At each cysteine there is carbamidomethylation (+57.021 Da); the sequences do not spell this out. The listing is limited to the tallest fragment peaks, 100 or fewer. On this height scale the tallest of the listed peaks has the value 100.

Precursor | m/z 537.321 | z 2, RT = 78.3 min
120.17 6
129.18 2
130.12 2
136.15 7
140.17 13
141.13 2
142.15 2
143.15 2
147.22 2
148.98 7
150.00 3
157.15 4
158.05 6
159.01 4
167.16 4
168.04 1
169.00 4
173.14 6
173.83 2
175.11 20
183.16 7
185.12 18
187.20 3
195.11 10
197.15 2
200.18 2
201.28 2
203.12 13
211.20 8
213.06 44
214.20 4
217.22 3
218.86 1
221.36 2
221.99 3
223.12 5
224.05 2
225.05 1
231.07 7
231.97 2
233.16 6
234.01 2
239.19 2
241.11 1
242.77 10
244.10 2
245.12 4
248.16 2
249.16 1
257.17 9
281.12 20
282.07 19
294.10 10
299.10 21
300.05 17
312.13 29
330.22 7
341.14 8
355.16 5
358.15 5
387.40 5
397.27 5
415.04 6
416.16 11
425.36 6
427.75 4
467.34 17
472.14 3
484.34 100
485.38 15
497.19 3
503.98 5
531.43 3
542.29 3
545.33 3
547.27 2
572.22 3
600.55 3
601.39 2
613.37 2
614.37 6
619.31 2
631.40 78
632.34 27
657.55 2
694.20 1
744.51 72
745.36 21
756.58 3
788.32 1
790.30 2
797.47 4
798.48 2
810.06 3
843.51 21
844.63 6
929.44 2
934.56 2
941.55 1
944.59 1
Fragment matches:
immonium F	120.17
y1-H2O	157.15
y1-NH3	158.05
y1	175.11
a2	203.12
b2-H2O	213.06
b2	231.07
y4^2	242.77
y2-NH3	257.17
b3-H2O	312.13
b3	330.22
y3	387.40
y4-NH3	467.34
y4	484.34
y4+i	485.38
b5-H2O	572.22
y5-H2O	613.37
y5-NH3	614.37
y5	631.40
y5+i	632.34
y6	744.51
y6+i	745.36
y7	843.51
y7+i	844.63
Interpretation: ETVLFPIVR
Reliability: almost certain, 99%
Other candidates: none found
Elemental formula: C51H84N12O13
Calculated mass: 1072.6281 Da
Backbone bonds with an ion: 6 of 8
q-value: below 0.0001
Measured neutral mass: 1072.627 Da
Residues whose order the peaks leave open: E1-T2, I7-V8

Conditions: The sample analysed here came from Mycolicibacterium smegmatis. Experimental condition: material: whole cells; medium: Middlebrook 7H9; time: mid-exponential phase (OD600 0.8); genotype: wild type. Protein digestion was performed with trypsin. Note that the instrument was Orbitrap Fusion. The fragment scans are low resolution (about ±0.5 m/z).